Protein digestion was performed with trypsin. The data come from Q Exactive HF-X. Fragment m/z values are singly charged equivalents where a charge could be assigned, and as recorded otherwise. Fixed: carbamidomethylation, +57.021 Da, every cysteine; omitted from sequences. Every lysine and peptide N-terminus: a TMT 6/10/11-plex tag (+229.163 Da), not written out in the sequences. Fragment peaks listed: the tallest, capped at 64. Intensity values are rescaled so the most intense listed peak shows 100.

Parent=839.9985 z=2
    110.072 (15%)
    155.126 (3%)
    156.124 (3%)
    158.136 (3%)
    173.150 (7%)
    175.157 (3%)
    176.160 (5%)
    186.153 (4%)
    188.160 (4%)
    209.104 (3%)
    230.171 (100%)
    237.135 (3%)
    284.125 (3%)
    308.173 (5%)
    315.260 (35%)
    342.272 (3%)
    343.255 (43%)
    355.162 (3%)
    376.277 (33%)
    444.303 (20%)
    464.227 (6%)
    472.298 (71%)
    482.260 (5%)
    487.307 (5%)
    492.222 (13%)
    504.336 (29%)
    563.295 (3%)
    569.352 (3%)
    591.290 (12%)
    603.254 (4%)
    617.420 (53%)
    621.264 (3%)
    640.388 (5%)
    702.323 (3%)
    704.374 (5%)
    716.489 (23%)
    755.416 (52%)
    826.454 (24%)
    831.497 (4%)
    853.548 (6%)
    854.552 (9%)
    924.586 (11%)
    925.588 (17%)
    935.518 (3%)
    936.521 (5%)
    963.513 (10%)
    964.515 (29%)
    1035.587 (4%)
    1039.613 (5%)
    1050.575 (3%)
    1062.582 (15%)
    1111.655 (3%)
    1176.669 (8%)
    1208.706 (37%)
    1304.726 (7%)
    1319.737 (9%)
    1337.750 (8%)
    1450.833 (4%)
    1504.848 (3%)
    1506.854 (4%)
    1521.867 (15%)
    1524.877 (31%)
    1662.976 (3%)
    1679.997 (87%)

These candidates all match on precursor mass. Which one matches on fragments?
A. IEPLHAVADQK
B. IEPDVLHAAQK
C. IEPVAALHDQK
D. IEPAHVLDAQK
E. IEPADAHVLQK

Answer E: IEPADAHVLQK. The number of matched b and y ions is 5 for A, 5 for B, 5 for C, 7 for D and 16 for E.

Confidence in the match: 99%
Peak assignments:
- 376.277: y1 +K
- 504.336: y2 +Q
- 617.420: y3 +L
- 716.489: y4 +V
- 853.548: y5 +H
- 924.586: y6 +A
- 1039.613: y7 +D
- 343.255: b1 +I
- 472.298: b2 +E
- 569.352: b3 +P
- 640.388: b4 +A
- 755.416: b5 +D
- 826.454: b6 +A
- 963.513: b7 +H
- 482.260: b7^2+
- 1062.582: b8 +V
- 487.307: y2-NH3
- 315.260: a1
- 444.303: a2
- 935.518: a7
- 209.104: internal-AH
- 237.135: internal-HV
- 284.125: internal-PAD
- 308.173: internal-AHV
- 355.162: internal-PADA
- 492.222: internal-PADAH
- 591.290: internal-PADAHV
- 110.072: Imm-H
- 230.171: whole tag